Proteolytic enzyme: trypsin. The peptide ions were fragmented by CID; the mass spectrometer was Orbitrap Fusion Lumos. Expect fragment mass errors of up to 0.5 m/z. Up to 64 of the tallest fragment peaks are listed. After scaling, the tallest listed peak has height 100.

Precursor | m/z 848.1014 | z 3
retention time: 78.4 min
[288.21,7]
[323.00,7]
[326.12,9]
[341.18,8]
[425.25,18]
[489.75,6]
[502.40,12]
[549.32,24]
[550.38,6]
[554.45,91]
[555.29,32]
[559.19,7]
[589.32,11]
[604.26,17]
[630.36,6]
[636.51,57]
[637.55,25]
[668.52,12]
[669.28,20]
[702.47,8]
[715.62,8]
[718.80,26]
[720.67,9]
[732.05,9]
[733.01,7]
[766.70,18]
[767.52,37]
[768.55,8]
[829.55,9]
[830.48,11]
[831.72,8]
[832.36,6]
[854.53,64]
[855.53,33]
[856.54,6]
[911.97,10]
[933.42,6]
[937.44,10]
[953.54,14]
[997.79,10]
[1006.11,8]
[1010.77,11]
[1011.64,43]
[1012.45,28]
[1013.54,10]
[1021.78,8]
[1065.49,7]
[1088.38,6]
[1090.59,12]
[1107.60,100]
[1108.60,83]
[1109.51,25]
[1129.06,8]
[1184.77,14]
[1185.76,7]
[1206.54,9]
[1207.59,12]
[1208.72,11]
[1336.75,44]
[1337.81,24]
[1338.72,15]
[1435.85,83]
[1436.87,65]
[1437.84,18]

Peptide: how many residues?
23 residues in total.

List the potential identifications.
AGLFLSMQYPVEVPGVSMSNFLR
How sure: high

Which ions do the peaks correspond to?
288.21 (y2+) | 502.40 (b5+) | 549.32 (y4+) | 550.38 (y4+ isotope) | 554.45 (y10++) | 589.32 (b6+) | 604.26 (b11++ or y11++) | 636.51 (y5+) | 637.55 (y5+ isotope) | 668.52 (y12++) | 669.28 (b12++) | 702.47 (b7-H2O+) | 718.80 (b13++) | 766.70 (y14++) | 767.52 (y6+) | 768.55 (y6+ isotope) | 830.48 (b8-H2O+) | 854.53 (y7+) | 855.53 (y7+ isotope) | 911.97 (y16++) | 953.54 (y8+) | 997.79 (b19++) | 1011.64 (b9+) | 1012.45 (b9+ isotope) | 1090.59 (b10-H2O+ or y10-NH3+) | 1107.60 (y10+) | 1184.77 (b22++) | 1207.59 (y21++ or b11+) | 1336.75 (b12+) | 1337.81 (b12+ isotope) | 1435.85 (b13+) | 1436.87 (b13+ isotope)

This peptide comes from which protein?
Cysteine desulfurase (sufC, U1FFP1), residues 84 to 106.

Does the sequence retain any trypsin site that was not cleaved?
Zero missed sites.

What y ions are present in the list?
y2, y4, y5, y6, y7, y8, y10, y12, y14 and y16.

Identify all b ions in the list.
b5, b6, b9, b12, b13, b19 and b22.